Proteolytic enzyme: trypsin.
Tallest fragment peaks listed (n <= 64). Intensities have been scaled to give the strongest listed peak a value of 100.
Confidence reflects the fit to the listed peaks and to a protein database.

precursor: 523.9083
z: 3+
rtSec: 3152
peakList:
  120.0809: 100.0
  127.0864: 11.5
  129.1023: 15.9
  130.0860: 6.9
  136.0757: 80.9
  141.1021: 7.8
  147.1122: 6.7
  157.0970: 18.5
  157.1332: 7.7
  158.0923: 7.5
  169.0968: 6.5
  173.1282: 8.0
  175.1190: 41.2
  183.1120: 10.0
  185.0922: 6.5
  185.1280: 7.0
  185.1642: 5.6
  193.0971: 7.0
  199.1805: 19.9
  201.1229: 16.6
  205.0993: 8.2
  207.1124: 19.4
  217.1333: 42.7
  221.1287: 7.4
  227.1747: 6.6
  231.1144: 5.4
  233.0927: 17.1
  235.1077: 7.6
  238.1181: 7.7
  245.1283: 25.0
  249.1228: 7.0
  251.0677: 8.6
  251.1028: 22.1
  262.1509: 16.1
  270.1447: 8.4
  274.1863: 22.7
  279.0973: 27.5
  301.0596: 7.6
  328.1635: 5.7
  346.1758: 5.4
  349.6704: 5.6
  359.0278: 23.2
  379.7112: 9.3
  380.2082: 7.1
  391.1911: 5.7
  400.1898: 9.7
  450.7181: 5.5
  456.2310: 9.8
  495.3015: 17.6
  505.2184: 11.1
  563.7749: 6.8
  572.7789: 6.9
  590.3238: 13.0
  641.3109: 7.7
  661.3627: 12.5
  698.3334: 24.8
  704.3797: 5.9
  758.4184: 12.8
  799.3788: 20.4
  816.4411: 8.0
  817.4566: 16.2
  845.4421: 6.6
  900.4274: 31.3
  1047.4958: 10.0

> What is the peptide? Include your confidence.
YDFPFTTGGQGHSR (confident)

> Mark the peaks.
120.0809: imm(F), 136.0757: imm(Y), 217.1333: int. FP-CO, 175.1190: y1, 900.4274: y9, 279.0973: b2, 245.1283: int. FP, 698.3334: y7, 251.1028: a2, 799.3788: y8, 262.1509: y2, 1047.4958: y10, 456.2310: y4, 400.1898: y8++, 641.3109: y6, 158.0923: y1-NH3, 221.1287: int. FT-CO, 249.1228: int. FT, 572.7789: y11++, 563.7749: y11-H2O++, 328.1635: int. PFT-H2O, 391.1911: y8-H2O++, 349.6704: y7++, 450.7181: y9++, 346.1758: int. PFT, 231.1144: int. FT-H2O